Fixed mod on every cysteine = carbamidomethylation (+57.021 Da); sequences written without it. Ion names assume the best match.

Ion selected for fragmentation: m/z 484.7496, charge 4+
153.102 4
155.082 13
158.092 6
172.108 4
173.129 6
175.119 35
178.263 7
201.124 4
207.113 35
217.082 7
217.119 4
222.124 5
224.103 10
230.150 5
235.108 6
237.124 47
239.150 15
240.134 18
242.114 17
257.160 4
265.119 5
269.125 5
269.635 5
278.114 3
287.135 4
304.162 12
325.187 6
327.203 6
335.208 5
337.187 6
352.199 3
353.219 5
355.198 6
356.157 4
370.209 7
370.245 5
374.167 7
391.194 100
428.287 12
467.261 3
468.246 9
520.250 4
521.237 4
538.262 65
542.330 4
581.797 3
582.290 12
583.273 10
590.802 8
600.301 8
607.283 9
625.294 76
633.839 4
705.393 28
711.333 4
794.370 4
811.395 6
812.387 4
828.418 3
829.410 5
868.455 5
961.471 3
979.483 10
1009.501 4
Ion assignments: 155.082 (internal PG); 158.092 (y1-NH3); 173.129 (internal SL-CO); 175.119 (y1); 201.124 (internal SL); 207.113 (internal SF-CO); 217.082 (internal SE); 224.103 (internal PGS-H2O); 230.150 (internal TK); 235.108 (internal SF); 239.150 (b2-H2O); 240.134 (b2-NH3); 242.114 (internal PGS); 257.160 (b2); 269.635 (y4++); 287.135 (y2-NH3); 304.162 (y2); 327.203 (internal TKP); 353.219 (b3-NH3); 355.198 (internal PGSL); 370.209 (internal KPGS); 370.245 (b3); 374.167 (y3-NH3); 391.194 (y3); 467.261 (b4-H2O); 468.246 (b4-NH3); 520.250 (y4-H2O); 521.237 (y4-NH3); 538.262 (y4); 582.290 (b5-H2O); 583.273 (b5-NH3); 590.802 (b11-H2O++); 600.301 (b5); 607.283 (y5-H2O); 625.294 (y5); 711.333 (b6-NH3); 811.395 (b7-H2O); 829.410 (b7); 961.471 (y9-H2O); 979.483 (y9)
ID: QKLDDQTKPGSLSFSER
Confidence in the match: firm
PTMs: none
Calculated mass: 1934.9698 Da
Explained intensity: 76%
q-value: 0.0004
Neutral mass: 1934.969 Da
Order taken from the database: Q1-K2, Q6-T7, P9-L12

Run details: The analysed material came from Homo sapiens. Sample details: strain: HEK293T expressing RUNX1-Clu-Myc; genotype: overexpression of RUNX1-Clu-Myc; treatment: MG132 then Lanatoside C; dose: MG132 5 µM; time: MG132 1 h, then Lanatoside C 6 h. The proteins had been digested by trypsin. Data were collected with HCD fragmentation on Orbitrap Fusion Lumos.